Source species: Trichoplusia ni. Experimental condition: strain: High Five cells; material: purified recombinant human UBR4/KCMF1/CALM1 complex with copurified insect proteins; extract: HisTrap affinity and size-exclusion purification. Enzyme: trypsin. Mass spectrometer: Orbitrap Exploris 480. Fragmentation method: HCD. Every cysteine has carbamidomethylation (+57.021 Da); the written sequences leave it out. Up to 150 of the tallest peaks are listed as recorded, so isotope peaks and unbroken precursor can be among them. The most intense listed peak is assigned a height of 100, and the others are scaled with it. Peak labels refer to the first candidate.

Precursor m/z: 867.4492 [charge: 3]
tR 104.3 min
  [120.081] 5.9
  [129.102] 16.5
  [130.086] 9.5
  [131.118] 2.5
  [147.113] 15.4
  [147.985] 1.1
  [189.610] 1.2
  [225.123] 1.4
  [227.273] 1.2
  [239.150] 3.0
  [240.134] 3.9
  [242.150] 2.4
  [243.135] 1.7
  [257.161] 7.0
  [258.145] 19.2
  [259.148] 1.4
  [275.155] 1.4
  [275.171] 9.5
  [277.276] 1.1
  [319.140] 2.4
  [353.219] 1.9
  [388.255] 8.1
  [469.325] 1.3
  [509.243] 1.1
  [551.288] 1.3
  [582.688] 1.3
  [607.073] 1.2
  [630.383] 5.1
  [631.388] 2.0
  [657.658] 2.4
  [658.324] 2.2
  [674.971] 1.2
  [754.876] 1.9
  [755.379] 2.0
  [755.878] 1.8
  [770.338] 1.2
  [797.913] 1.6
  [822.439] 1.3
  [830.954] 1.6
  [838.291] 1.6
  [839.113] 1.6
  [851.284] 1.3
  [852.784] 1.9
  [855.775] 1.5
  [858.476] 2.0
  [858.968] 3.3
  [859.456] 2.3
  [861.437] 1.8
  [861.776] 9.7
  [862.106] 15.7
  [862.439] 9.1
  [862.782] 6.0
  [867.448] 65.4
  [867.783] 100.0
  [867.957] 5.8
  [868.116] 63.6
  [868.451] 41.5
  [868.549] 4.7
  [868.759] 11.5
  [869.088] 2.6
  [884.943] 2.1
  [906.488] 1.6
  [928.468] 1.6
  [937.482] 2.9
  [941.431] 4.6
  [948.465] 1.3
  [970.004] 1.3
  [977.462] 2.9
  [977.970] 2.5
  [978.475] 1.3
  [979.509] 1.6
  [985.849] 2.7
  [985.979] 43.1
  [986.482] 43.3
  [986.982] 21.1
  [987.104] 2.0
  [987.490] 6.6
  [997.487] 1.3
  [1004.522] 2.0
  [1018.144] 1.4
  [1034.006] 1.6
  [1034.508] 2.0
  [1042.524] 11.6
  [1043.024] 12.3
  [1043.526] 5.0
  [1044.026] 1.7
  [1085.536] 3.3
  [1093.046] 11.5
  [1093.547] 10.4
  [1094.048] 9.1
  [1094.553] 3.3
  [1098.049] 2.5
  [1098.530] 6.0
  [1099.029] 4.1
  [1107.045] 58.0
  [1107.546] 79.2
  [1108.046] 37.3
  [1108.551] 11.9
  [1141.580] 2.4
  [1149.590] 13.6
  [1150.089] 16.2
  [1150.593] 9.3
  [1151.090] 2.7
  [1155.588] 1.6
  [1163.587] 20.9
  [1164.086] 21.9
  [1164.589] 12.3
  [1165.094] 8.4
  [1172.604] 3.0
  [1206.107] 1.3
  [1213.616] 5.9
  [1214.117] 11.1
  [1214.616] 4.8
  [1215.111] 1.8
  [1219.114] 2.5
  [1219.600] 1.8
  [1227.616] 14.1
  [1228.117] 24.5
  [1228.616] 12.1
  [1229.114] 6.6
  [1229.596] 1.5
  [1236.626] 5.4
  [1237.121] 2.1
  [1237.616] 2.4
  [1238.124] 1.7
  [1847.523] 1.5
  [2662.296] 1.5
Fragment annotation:
147.113: y1
275.171: y2
388.255: y3
630.383: y5
979.509: y8
319.140: b3
941.431: b8
754.876: b13^2
884.943: b15^2
928.468: b16^2
985.979: b17^2
1042.524: b18^2
1107.045: b19^2
1163.587: b20^2
1227.616: b21^2
129.102: y1-18
130.086: y1-17
257.161: y2-18
258.145: y2-17
977.462: b17-17^2
1034.006: b18-17^2
1098.049: b19-18^2
1098.530: b19-17^2
861.437: p-18^3
861.776: p-17^3
867.448: p^3
225.123: internal LE-18
242.150: internal LQ
243.135: internal LE
120.081: imm(F)
259.148: y2-17+i
631.388: y5+i
755.379: b13^2+i
755.878: b13^2+2i
862.106: p-17^3+i
862.439: p-17^3+2i
867.783: p^3+i
868.116: p^3+2i
868.451: p^3+3i
977.970: b17-17^2+i
978.475: b17-17^2+2i
986.482: b17^2+i
986.982: b17^2+2i
987.490: b17^2+3i
1034.508: b18-17^2+i
1043.024: b18^2+i
1043.526: b18^2+2i
1044.026: b18^2+3i
1099.029: b19-17^2+i
1107.546: b19^2+i
1108.046: b19^2+2i
1108.551: b19^2+3i
1164.086: b20^2+i
1164.589: b20^2+2i
1165.094: b20^2+3i
1228.117: b21^2+i
1228.616: b21^2+2i
1229.114: b21^2+3i
Possible peptides:
* FGNMYRATPNLSRLFSDLELQK (99%)
Chemical formula: C116H182N32O34S; Backbone bonds with an ion: 11 of 21; Protein match: GATOR complex protein NPRL2-like (LOC113504071, A0A7E5WMI3); Species: Trichoplusia ni; Neutral mass: 2599.326 Da